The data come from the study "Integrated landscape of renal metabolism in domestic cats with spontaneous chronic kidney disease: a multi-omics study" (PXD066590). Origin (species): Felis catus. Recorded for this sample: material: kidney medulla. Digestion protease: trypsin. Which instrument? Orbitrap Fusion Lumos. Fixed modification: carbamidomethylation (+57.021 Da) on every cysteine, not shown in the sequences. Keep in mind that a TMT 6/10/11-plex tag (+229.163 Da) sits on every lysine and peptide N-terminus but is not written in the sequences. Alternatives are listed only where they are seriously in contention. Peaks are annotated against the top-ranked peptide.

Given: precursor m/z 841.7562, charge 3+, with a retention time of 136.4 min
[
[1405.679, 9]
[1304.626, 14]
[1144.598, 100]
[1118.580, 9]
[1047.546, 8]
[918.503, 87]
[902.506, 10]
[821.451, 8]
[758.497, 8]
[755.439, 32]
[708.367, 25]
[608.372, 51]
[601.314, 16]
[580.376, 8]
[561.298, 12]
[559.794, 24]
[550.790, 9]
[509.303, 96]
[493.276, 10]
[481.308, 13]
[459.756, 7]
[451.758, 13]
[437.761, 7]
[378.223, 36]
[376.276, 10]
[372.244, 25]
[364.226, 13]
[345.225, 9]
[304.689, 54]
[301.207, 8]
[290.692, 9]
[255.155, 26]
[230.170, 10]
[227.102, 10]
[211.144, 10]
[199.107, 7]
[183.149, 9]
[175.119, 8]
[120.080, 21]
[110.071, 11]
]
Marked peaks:
  175.12 y1
  345.23 y3
  561.30 y5
  708.37 y6
  821.45 y7
  918.50 y8
  459.76 y8 2+
  1047.55 y9
  1144.60 y10
  1304.63 y11
  1405.68 y12
  301.21 b1
  372.24 b2
  509.30 b3
  255.16 b3 2+
  608.37 b4
  304.69 b4 2+
  755.44 b5
  378.22 b5 2+
  902.51 b6
  451.76 b6 2+
  1118.58 b8
  559.79 b8 2+
  493.28 b7-H2O 2+
  550.79 b8-H2O 2+
  601.31 b9-H2O 2+
  481.31 a3
  580.38 a4
  183.15 internal PL-CO
  199.11 internal PE-CO
  211.14 internal PL
  227.10 internal PE
  110.07 immonium H
  120.08 immonium F
  230.17 whole tag
Peptide matches:
- AAHVFFTDTCPEPLFSELGR (prob. 99%)
PTMs: only the fixed ones
Chemical formula: C112[13C]4H172N27[15N]O33S
Calculated mass: 2522.2467 Da
Matched intensity: 94%
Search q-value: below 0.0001
Protein: Syntaxin binding protein 2 (STXBP2, A0ABI8ABW8)
Location: 112-131
Taxon: Felis catus
Order not fixed by the main ion series: T7-D8, S16-E17, L18-G19